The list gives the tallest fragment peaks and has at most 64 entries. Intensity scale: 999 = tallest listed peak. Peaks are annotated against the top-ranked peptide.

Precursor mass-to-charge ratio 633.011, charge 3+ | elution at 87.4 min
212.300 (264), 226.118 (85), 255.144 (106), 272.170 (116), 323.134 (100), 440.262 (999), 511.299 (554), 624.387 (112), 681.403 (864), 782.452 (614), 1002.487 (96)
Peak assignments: y2+ at 272.170 | y4+ at 440.262 | y5+ at 511.299 | y6+ at 624.387 | y7+ at 681.403 | y8+ at 782.452 | b9+ at 1002.487 | y2-NH3+ at 255.144
Putative IDs:
#1 DNKPLGTFELTGIAPAPR, probability 90%
Mods: none; Molecular formula: C85H137N23O26; Theoretical neutral mass: 1896.0105 Da; Measured neutral mass: 1896.011 Da; Order not shown by the fragments: D1-E9, P15-A16, P17-R18

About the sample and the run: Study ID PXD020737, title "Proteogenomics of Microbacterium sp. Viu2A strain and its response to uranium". The sample is from Microbacterium sp. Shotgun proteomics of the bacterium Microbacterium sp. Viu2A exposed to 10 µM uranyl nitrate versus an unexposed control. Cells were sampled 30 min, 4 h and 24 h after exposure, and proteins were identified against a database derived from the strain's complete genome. Conditions of this sample: strain: Viu2A. The protease used was trypsin. Spectra from Q Exactive HF.